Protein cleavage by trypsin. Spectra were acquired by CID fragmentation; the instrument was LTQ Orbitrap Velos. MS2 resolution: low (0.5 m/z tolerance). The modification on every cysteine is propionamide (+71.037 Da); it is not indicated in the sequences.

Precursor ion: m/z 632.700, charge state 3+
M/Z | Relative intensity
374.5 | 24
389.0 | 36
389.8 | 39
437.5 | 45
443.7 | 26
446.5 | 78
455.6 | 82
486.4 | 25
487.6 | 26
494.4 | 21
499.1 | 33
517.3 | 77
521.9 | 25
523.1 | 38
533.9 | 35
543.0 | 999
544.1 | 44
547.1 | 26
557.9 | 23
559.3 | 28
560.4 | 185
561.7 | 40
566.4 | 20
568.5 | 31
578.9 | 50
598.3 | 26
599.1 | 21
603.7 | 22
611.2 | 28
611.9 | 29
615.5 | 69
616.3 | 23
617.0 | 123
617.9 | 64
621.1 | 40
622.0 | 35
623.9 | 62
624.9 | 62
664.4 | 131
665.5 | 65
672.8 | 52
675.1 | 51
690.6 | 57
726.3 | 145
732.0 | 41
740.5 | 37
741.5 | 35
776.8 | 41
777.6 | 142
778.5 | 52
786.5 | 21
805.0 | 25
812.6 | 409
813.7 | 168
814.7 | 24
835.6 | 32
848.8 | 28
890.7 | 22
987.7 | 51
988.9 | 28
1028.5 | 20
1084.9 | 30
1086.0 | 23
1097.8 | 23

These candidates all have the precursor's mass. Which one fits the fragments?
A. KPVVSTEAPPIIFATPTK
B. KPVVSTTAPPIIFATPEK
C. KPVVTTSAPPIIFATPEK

It is A, KPVVSTEAPPIIFATPTK. Matches (b and y ions) = 21 for A, 4 for B and 3 for C.

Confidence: firm
Fragment ions:
- b9++, 455.6
- y5, 517.3
- y10++, 543.0
- b11++, 560.4
- b12++, 617.0
- y6, 664.4
- y6 isotope, 665.5
- b14++, 726.3
- y7, 777.6
- y7 isotope, 778.5
- b8, 812.6
- b8 isotope, 813.7
- y8, 890.7
- y9, 987.7